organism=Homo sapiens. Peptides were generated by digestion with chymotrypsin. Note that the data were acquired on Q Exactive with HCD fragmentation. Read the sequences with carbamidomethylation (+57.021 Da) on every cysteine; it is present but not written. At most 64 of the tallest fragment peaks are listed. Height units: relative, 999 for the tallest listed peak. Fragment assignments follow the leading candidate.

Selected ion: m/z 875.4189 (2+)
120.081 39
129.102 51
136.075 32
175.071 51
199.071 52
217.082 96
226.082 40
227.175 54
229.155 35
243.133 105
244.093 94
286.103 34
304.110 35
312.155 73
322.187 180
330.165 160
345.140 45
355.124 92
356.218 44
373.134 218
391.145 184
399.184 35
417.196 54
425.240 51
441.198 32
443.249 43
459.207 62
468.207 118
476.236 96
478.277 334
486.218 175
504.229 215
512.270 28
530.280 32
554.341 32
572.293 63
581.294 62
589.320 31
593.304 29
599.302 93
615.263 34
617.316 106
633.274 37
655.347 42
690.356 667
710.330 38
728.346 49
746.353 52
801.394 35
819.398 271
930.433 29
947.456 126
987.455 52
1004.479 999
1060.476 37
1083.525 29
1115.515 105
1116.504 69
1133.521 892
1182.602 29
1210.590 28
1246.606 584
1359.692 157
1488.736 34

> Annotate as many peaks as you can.
120.081,immonium F
175.071,b2
199.071,int(SE-H2O)
217.082,int(SE)
227.175,int(LL)
243.133,int(EL)
244.093,b3-H2O
312.155,int(SEL-H2O)
322.187,y2
330.165,int(SEL)
356.218,int(ELL)
373.134,b4-H2O
391.145,b4
417.196,int(SSEL)
443.249,int(SELL)
476.236,a5
478.277,y4
486.218,b5-H2O
504.229,b5
589.320,a6
593.304,y5
599.302,b6-H2O
617.316,b6
690.356,y6
728.346,b7-H2O
746.353,b7
801.394,y7-H2O
819.398,y7
930.433,y8-NH3
947.456,y8
987.455,y9-NH3
1004.479,y9
1060.476,b10
1115.515,y10-H2O
1116.504,y10-NH3
1133.521,y10
1246.606,y11
1359.692,y12
1488.736,y13

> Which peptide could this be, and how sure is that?
SSSELLEGQEPDGVRF, firm